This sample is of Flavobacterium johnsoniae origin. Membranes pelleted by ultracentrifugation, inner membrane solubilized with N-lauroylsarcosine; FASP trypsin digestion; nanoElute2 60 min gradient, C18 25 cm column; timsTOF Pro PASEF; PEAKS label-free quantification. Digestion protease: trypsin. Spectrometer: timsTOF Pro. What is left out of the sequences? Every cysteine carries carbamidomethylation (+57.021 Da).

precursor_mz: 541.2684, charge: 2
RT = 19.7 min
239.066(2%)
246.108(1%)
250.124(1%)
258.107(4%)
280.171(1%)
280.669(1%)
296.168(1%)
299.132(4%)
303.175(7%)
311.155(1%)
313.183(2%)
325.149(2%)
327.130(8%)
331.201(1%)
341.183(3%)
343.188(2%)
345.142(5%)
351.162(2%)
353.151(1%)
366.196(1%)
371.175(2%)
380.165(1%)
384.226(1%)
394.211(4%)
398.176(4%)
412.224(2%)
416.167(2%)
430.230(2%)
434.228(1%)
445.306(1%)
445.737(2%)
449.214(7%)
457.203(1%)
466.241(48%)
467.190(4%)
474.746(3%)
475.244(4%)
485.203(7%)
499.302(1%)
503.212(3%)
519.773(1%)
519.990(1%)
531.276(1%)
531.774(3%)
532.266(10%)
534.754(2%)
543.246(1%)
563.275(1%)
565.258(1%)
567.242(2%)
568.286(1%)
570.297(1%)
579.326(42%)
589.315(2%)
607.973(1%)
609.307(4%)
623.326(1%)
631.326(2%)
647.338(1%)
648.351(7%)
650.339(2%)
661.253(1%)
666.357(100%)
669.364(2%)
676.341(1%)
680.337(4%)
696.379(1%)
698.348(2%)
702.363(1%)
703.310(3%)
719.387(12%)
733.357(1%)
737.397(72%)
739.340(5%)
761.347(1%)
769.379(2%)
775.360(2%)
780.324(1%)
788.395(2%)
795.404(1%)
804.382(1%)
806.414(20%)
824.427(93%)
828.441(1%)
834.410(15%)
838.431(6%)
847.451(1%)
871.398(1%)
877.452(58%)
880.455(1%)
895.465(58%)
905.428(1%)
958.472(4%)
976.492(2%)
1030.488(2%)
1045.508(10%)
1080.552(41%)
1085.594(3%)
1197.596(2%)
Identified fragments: 303.175 is y3; 466.241 is y4; 579.326 is y5; 666.357 is y6; 737.397 is y7; 824.427 is y8; 895.465 is y9; 258.107 is b3; 345.142 is b4; 503.212 is b6; 449.214 is y4-NH3; 648.351 is y6-H2O; 719.387 is y7-H2O; 806.414 is y8-H2O; 877.452 is y9-H2O; 474.746 is y10-H2O 2+; 475.244 is y10-NH3 2+; 327.130 is b4-H2O; 485.203 is b6-H2O; 761.347 is b8-H2O; 532.266 is precursor-H2O 2+; 246.108 is SAS internal
Proposed peptide: DAASASIYGAR - 99%
Modified residues: none
Formula: C45H72N14O17
Calculated mass: 1080.5200 Da
Precursor mass error: +2.1 ppm
Backbone bonds with an ion: 7 of 10
Measured neutral mass: 1080.522 Da